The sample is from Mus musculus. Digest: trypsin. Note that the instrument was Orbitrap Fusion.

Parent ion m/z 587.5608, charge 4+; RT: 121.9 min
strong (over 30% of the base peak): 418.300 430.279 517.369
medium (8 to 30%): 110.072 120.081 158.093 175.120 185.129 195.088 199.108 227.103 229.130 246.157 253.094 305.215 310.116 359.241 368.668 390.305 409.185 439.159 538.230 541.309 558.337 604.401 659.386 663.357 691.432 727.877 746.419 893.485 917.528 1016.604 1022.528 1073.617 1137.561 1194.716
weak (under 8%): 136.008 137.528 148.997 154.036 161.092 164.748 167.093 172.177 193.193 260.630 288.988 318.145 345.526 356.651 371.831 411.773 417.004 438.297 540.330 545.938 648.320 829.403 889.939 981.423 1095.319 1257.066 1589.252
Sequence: (+304.21)-LVSSPEVGHDEFSTQALAR
How sure: 99%
Other possibilities: none
Precursor error: +0.0 ppm
Protein match: Spectrin beta chain (Sptbn2, Q68FG2)
Residues: 769-787
Protein's organism: Mus musculus
Peak annotations: y1+ 175.12; y2+ 246.16; y3+ 359.24; y4+ 430.28; y5+ 558.34; y6+ 659.39; y7+ 746.42; y8+ 893.49; y9+ 1022.53; y10+ 1137.56; b1+ 418.30; b2+ 517.37; b3+ 604.40; b4+ 691.43; b6+ 917.53; b7+ 1016.60; b8+ 1073.62; b10++ 663.36; b11++ 727.88; y1-NH3+ 158.09; y2-NH3+ 229.13; y5-NH3+ 541.31; a1+ 390.31; int. GH-CO 167.09; int. AL 185.13; int. GH 195.09; int. PE-CO 199.11; int. PE 227.10; int. HD 253.09; int. GHD 310.12; int. VGHD 409.19; int. GHDE 439.16; imm H 110.07; imm F 120.08; intact tag 305.22